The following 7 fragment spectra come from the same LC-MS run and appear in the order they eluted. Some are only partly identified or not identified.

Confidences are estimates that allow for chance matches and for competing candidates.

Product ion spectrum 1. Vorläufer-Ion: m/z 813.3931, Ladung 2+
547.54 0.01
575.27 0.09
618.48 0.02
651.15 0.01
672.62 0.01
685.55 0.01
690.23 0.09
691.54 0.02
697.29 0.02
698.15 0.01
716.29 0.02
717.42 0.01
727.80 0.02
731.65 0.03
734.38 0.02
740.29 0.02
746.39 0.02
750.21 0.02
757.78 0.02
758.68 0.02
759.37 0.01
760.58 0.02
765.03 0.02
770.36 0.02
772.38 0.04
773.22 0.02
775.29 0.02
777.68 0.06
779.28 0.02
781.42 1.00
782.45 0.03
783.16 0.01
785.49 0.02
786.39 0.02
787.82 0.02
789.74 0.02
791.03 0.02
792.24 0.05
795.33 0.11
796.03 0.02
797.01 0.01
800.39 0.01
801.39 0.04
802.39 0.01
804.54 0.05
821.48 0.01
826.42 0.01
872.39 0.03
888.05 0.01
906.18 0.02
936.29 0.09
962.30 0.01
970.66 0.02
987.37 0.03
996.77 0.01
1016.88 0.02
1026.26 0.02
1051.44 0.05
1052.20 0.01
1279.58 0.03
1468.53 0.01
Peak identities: y(5) = 575.27, y(6) = 690.23, b(6) = 936.29, b(7) = 1051.44, b(9) = 1279.58
Matches:
- [+229.1629]-TM[+15.9949]QNTN[+0.9840]DVETAR, low, 50%

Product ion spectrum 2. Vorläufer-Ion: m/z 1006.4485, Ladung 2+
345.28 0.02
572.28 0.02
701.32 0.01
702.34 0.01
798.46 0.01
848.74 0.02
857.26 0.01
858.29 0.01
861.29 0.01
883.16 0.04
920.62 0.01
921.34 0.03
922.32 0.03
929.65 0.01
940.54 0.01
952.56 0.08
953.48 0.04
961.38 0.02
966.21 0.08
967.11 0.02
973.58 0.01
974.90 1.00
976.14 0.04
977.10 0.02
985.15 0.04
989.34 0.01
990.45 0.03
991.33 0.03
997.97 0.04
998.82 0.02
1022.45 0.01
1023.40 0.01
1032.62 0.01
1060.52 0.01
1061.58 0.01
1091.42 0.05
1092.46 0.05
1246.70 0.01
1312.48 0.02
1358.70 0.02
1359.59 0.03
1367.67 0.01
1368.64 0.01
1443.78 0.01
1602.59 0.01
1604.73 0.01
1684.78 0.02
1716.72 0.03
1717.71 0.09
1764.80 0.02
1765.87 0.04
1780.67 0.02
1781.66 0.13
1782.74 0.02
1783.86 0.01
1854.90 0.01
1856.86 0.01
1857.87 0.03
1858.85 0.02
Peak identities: y(8) = 921.34, b(6) = 990.45, b(7) = 1091.42, b(6) isotope = 991.33
Matches:
- [+229.1629]-DINEC[+57.0215]ETPGIC[+57.0215]M[+15.9949]N[+0.9840]GR, low, 55%
- [+229.1629]-DINEC[+57.0215]ETP[+15.9949]GIC[+57.0215]MN[+0.9840]GR, very low, 20%

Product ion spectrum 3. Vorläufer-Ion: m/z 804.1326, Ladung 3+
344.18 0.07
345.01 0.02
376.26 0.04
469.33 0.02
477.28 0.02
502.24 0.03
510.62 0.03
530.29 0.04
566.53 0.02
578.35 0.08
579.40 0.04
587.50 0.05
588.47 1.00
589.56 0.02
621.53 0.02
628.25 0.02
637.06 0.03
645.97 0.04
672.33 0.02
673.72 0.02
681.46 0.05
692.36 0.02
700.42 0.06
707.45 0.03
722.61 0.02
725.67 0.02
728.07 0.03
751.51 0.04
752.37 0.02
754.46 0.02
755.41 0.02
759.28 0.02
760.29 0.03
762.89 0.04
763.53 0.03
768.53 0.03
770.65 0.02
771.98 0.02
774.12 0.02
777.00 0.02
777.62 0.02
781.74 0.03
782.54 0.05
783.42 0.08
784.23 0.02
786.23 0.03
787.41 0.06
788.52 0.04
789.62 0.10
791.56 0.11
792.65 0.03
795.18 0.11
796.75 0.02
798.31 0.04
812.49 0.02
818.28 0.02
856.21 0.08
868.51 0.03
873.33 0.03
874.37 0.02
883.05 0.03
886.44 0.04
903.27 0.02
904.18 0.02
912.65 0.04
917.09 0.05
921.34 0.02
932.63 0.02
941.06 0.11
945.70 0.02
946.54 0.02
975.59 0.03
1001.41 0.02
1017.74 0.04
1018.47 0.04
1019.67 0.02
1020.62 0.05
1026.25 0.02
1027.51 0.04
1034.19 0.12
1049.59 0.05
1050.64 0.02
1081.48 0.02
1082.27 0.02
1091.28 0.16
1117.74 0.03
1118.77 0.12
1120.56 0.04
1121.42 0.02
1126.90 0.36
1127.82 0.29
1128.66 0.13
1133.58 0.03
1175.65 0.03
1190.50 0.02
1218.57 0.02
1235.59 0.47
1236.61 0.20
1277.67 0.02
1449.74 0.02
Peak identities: y(1) = 376.26, y(3) = 578.35, y(6) = 1175.65, y(6)^2 = 588.47, y(7)^2 = 645.97, y(8)^2 = 681.46, y(9)^2 = 762.89, y(11)^2 = 856.21, y(12)^2 = 912.65, y(13)^2 = 941.06, y(14)^2 = 1034.19, b(1) = 344.18, b(2) = 530.29, b(4) = 700.42, b(5) = 787.41, b(6) = 886.44, b(7) = 1049.59, b(8) = 1120.56, b(9) = 1235.59, b(12)^2 = 917.09, b(6)-H2O = 868.51, a(2) = 502.24, y(3) isotope = 579.40, b(5) isotope = 788.52, b(7) isotope = 1050.64, b(8) isotope = 1121.42, b(9) isotope = 1236.61
Matches:
- [+229.1629]-NWGLSVYADK[+229.1629]PE[+14.0157]TTK[+229.1629], medium, 80%

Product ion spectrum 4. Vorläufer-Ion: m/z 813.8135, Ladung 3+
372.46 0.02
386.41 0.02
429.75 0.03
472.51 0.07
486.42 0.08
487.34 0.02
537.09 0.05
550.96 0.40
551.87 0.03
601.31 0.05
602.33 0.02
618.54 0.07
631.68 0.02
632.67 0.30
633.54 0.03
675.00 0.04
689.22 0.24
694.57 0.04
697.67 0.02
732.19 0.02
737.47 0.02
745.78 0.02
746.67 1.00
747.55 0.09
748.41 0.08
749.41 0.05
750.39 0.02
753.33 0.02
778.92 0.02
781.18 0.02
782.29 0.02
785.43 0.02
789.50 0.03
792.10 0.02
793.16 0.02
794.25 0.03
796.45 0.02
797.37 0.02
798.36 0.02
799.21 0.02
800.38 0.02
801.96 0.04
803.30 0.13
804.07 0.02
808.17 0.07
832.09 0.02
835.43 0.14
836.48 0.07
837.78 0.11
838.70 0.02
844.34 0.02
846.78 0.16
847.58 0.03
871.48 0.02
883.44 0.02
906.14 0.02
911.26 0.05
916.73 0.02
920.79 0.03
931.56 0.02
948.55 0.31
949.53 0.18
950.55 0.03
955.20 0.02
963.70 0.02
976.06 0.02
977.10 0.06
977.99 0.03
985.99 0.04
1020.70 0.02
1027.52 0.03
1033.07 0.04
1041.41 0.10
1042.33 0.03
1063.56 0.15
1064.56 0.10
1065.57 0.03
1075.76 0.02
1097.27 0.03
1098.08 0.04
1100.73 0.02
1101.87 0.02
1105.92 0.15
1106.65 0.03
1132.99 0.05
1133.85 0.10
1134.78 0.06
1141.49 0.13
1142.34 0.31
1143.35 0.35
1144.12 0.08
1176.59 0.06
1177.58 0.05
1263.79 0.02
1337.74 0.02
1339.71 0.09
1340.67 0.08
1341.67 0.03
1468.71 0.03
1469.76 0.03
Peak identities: no assignments
Matches: unidentified

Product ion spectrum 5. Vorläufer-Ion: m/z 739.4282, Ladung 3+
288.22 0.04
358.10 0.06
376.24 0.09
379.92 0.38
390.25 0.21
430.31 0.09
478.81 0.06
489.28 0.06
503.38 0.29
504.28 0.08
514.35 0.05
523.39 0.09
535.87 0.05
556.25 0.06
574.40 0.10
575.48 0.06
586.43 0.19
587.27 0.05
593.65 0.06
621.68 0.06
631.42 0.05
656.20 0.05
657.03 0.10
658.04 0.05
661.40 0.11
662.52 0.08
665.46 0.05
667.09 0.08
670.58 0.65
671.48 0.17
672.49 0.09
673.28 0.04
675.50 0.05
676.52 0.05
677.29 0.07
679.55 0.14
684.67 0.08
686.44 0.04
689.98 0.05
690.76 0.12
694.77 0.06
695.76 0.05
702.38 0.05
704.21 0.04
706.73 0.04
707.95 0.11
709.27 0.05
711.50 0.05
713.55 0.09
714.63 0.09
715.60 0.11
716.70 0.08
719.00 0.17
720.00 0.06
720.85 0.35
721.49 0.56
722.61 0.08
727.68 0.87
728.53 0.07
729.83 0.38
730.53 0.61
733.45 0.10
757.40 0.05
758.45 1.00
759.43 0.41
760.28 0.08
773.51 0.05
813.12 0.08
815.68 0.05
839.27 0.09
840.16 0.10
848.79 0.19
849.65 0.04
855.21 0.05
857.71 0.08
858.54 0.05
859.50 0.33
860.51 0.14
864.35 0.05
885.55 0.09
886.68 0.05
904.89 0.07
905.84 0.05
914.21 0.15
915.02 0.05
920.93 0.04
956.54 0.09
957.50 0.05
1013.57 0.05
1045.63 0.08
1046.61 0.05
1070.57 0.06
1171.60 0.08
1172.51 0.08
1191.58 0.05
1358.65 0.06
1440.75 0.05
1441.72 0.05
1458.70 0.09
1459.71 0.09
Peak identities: no assignments
Matches: no confident match

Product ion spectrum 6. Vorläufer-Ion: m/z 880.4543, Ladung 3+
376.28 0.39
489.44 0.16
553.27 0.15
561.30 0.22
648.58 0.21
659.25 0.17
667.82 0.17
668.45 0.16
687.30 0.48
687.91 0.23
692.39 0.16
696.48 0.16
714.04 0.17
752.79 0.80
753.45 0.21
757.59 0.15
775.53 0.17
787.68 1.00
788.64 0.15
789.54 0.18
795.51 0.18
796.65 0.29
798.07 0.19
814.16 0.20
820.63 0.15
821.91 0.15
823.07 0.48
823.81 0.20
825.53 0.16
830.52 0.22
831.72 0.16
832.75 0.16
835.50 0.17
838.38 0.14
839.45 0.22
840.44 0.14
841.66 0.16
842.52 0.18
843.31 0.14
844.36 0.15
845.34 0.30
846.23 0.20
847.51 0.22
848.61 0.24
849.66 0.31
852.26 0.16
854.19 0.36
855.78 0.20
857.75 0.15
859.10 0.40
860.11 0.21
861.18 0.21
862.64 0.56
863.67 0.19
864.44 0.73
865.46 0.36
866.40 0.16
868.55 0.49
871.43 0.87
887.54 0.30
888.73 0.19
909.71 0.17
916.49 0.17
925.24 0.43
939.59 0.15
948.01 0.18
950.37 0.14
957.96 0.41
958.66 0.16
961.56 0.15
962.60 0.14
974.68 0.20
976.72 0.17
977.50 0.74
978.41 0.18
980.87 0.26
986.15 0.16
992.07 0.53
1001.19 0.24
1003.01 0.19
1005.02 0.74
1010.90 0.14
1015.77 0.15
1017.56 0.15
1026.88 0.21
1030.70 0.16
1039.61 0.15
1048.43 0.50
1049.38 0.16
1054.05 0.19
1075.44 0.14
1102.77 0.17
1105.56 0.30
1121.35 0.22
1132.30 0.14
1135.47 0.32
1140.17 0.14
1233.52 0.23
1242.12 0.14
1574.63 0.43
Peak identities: y(5) = 561.30, y(6) = 692.39, y(8) = 864.44, y(9) = 977.50, y(10) = 1048.43, y(11) = 1135.47, b(7) = 1105.56, b(8) = 1233.52, b(11)^2 = 752.79, b(12)^2 = 796.65, b(16)^2 = 974.68, b(12)-H2O^2 = 787.68, b(13)-H2O^2 = 823.07, y(8) isotope = 865.46, y(9) isotope = 978.41, y(10) isotope = 1049.38
Matches:
- [+229.1629]-IYPEEMIQTGISAIDGMN[+0.9840]SIAR, low, 40%

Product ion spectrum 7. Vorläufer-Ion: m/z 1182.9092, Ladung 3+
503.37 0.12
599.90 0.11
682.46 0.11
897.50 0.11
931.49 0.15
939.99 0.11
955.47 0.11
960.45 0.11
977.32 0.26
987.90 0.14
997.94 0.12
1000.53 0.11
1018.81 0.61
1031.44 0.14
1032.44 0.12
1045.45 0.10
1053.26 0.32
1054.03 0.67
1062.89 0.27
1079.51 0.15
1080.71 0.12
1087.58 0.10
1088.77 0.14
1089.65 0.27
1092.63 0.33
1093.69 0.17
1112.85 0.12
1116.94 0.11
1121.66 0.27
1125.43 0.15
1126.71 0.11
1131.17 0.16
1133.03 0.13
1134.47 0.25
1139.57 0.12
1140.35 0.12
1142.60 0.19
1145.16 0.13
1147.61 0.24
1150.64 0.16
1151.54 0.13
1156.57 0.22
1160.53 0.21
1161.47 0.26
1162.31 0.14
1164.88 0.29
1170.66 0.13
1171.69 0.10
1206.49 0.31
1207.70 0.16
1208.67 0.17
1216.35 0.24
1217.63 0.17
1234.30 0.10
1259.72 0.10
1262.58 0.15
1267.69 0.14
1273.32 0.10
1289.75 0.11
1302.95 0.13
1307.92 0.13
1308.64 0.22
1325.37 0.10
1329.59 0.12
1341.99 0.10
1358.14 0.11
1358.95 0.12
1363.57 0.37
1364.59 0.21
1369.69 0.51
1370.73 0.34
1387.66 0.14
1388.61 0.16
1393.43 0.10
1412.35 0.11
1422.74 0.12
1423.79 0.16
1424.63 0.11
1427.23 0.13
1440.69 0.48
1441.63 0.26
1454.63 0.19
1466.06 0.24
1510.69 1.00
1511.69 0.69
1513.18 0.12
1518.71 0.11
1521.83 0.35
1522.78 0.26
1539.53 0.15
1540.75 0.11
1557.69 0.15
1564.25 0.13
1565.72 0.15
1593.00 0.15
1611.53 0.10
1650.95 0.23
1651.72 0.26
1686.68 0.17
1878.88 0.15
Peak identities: y(5) = 503.37, y(8) = 931.49, y(10) = 1206.49, y(11) = 1369.69, y(12) = 1440.69, y(18)^2 = 1018.81, y(19)^2 = 1092.63, y(24)^2 = 1329.59, b(8) = 960.45, b(9) = 1031.44, b(12) = 1363.57, b(13) = 1510.69, b(17) = 1878.88, b(17)^2 = 939.99, b(19)^2 = 1054.03, b(20)^2 = 1089.65, b(23)^2 = 1308.64, b(25)^2 = 1466.06, b(30)^2 = 1686.68, y(28)-H2O^2 = 1521.83, y(14)-NH3 or b(29)^2 = 1651.72, b(12) isotope = 1364.59, y(11) isotope = 1370.73, y(12) isotope = 1441.63, b(13) isotope = 1511.69
Matches:
- [+229.1629]-LSGGDDDAAGQFFPEAAQ[+0.9840]VAYQM[+15.9949]WELSAVAR, low, 50%
- [+229.1629]-LSGGDDDAAGQFFPEAAQVAYQM[+15.9949]WELSAVAR picked at isotope +1, very low, 30%
- [+229.1629]-LSGGDDDAAGQFFPEAAQVAYQ[+0.9840]M[+15.9949]WELSAVAR, very low, 5%

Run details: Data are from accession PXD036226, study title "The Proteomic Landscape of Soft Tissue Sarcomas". Sample organism: Homo sapiens. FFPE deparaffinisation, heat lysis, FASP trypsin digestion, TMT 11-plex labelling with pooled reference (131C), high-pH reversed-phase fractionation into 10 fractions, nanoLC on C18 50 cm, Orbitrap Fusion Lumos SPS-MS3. Experimental condition: material: formalin-fixed paraffin-embedded tumour tissue; clinical group: soft tissue sarcoma; mixed: 10 sarcoma patient samples plus pooled reference; fraction: high-pH fraction 04. Cleaved with trypsin. Data were collected with CID fragmentation on Orbitrap Fusion Lumos. Low-resolution MS/MS; allow 0.5 m/z on fragment masses.